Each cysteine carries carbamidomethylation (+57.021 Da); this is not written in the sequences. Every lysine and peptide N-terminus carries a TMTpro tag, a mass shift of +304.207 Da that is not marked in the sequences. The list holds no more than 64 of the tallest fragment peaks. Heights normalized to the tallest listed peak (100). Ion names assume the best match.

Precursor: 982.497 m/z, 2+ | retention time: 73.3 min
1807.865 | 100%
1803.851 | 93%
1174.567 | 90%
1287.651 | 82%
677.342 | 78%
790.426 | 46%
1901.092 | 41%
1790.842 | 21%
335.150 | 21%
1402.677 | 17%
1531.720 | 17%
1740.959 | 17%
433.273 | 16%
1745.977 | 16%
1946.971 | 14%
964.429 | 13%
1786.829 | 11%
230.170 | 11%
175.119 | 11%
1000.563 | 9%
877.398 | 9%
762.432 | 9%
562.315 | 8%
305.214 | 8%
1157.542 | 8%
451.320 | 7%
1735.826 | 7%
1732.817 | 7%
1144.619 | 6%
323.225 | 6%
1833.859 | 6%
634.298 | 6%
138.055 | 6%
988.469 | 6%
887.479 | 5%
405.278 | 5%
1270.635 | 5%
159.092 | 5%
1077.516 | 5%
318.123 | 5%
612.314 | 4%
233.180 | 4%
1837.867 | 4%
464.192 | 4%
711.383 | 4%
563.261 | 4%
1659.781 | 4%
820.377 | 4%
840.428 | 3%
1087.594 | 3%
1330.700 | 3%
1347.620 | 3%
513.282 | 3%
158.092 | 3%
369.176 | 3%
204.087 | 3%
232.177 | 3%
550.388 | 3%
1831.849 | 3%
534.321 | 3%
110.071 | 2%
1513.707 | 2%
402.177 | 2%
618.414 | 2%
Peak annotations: 1174.567 (y10); 1287.651 (y11); 677.342 (b3); 790.426 (b4); 335.150 (y2); 1402.677 (y12); 1531.720 (y13); 433.273 (b1); 964.429 (y8); 175.119 (y1); 1000.563 (b6); 877.398 (y7); 762.432 (a4); 562.315 (b2); 305.214 (cleaved tag); 1157.542 (y10-NH3); 1144.619 (b8); 634.298 (y5); 887.479 (b5); 405.278 (a1); 1270.635 (y11-NH3); 159.092 (imm(W)); 1077.516 (y9); 318.123 (y2-NH3); 612.314 (internal-PISGWA); 464.192 (y3); 563.261 (y4); 820.377 (y6); 1087.594 (b7); 1330.700 (b9); 158.092 (y1-NH3); 534.321 (a2); 1513.707 (y13-H2O); 402.177 (internal-SGWA)
Likeliest peptide: QEDIPISGWAVECR [almost certain, 99%]
Formula: C79[13C]7H135N21[15N]2O27S | Share of listed intensity explained: 55% | Backbone bonds with an ion: 13 of 13 | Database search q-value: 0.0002 | Source protein: Propionyl-CoA carboxylase alpha chain, mitochondrial (Pcca, P14882) | Protein's organism: Rattus norvegicus | Neutral mass: 1962.979 Da | Order not shown by the fragments: none

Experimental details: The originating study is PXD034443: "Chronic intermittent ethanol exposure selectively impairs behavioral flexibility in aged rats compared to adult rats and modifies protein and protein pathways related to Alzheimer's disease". This sample is of Rattus norvegicus origin. Conditions of this sample: material: hippocampus; time: young adult (8 weeks old at start); tmt mix: ethanol gavage and water gavage rats; fraction: 17. The proteins underwent trypsin digestion. The spectra were recorded on Q Exactive HF.